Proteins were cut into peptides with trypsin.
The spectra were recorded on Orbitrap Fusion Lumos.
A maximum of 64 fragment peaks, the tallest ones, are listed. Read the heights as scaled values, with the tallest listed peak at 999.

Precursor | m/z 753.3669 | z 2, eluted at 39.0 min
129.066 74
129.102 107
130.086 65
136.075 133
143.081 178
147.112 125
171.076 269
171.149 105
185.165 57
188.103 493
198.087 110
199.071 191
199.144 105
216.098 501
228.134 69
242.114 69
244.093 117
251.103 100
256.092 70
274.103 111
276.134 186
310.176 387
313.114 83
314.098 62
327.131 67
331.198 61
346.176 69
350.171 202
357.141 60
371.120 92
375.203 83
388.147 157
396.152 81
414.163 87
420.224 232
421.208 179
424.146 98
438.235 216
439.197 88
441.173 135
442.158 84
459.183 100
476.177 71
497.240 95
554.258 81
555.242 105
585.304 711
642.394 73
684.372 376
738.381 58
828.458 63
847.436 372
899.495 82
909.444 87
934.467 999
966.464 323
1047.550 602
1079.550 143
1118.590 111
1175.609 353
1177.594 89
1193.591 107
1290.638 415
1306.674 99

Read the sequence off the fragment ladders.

For precursor m/z 753.3669 and charge 2+: neutral mass 1504.719 Da.

We read the y series from the C-terminus, starting from water plus a proton (19.018):
y1 147.112: +128.094 = K
y2 310.176: +163.064 = Y
y3 438.235: +128.059 = Q
y4 585.304: +147.069 = F
y5 684.372: +99.068 = V
y6 847.436: +163.064 = Y
y7 934.467: +87.031 = S
y8 1047.550: +113.083 = L/I
y9 1118.590: +71.040 = A
y10 1175.609: +57.019 = G
y11 1290.638: +115.029 = maybe D
Spacing between the final y ion and MH+: 215.09 = a gap that fits N + T, or Q + S (order open)

b series, read from the N-terminus, starting from a proton (1.007):
b2 216.098: +215.091 = a gap that fits N + T, or Q + S (order open)
b4 388.147: +172.049 = a gap that fits D + G (order open)
b5 459.183: +71.036 = A

That gives <gap 215.091><gap 115.029>GALSYVFQYK; these steps do not settle the rest. Each L may be isoleucine.

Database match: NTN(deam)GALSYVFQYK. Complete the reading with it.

215.091 = NT (calculated 215.091)
115.029 = N(deam) (calculated 115.027)
Whole peptide: calculated 1504.720 Da, measured 1504.719.

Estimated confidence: confident, 99%
Identified fragments: 934.467 (y(7)+), 585.304 (y(4)+), 1047.550 (y(8)+), 216.098 (b(2)+), 188.103 (a(2)+), 1290.638 (y(11)+), 310.176 (y(2)+), 684.372 (y(5)+), 847.436 (y(6)+), 1175.609 (y(10)+), 420.224 (y(3)-H2O+), 438.235 (y(3)+), 350.171 (internal SYV), 199.071 (b(2)-NH3+), 276.134 (internal FQ), 421.208 (y(3)-NH3+), 388.147 (b(4)+), 441.173 (b(5)-H2O+), 136.075 (imm(Y)), 147.112 (y(1)+), 244.093 (internal N(deam)GA), 274.103 (internal TN(deam)G), 1118.590 (y(9)+), 198.087 (b(2)-H2O+), 129.102 (y(1)-H2O+), 555.242 (b(6)-NH3+), 459.183 (b(5)+), 251.103 (internal SY), 497.240 (internal SYVF), 371.120 (b(4)-NH3+), 439.197 (internal FQY), 442.158 (b(5)-NH3+), 375.203 (internal VFQ), 313.114 (b(3)-H2O+), 554.258 (b(6)-H2O+), 129.066 (internal GA), 256.092 (internal TN(deam)G-H2O), 130.086 (y(1)-NH3+), 314.098 (b(3)-NH3+)